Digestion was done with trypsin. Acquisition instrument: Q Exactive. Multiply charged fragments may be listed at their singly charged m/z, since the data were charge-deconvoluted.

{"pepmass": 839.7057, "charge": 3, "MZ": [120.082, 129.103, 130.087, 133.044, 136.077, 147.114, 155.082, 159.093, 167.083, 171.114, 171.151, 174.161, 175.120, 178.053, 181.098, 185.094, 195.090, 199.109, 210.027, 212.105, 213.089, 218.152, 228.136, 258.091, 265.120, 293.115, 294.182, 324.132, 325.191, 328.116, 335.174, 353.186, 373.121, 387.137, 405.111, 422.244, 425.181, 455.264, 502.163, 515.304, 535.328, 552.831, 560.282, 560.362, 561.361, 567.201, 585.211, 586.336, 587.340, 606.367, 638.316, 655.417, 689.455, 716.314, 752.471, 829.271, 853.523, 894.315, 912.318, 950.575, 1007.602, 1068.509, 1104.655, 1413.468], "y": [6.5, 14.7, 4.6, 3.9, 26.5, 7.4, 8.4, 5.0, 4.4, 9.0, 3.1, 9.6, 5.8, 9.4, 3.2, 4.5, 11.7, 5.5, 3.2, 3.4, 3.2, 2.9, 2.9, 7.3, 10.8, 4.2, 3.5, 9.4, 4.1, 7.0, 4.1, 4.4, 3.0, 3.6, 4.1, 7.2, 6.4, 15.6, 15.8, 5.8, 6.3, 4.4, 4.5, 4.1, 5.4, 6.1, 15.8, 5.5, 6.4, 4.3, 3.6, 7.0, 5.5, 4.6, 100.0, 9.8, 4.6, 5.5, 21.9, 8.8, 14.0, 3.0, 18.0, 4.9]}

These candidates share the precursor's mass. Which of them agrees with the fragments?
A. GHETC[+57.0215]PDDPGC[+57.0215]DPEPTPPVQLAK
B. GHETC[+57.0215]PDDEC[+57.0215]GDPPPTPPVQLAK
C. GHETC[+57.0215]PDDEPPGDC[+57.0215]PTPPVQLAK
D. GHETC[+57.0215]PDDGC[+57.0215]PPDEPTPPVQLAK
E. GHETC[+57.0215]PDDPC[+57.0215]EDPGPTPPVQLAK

It's E: GHETC[+57.0215]PDDPC[+57.0215]EDPGPTPPVQLAK.

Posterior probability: 99%
Fragment annotation:
* 147.114 = y1
* 218.152 = y2
* 655.417 = y6
* 752.471 = y7
* 853.523 = y8
* 950.575 = y9
* 1007.602 = y10
* 1104.655 = y11
* 552.831 = y11^2+
* 195.090 = b2
* 324.132 = b3
* 425.181 = b4
* 213.089 = b4^2+
* 585.211 = b5
* 293.115 = b5^2+
* 912.318 = b8
* 1413.468 = b12
* 129.103 = y1-18
* 130.087 = y1-17
* 567.201 = b5-18
* 894.315 = b8-18
* 155.082 = PG internal
* 171.114 = PT-28 internal
* 181.098 = PT-18 internal
* 199.109 = PT internal
* 228.136 = VQ internal
* 258.091 = C[+57.0215]P internal
* 294.182 = PPV internal
* 325.191 = PVQ internal
* 328.116 = PDD internal
* 353.186 = PGPT internal
* 373.121 = C[+57.0215]PD internal
* 387.137 = PC[+57.0215]E internal
* 405.111 = C[+57.0215]ED internal
* 422.244 = PPVQ internal
* 502.163 = DPC[+57.0215]E internal
* 535.328 = PPVQL internal
* 606.367 = PPVQLA internal
* 133.044 = C(cam) immonium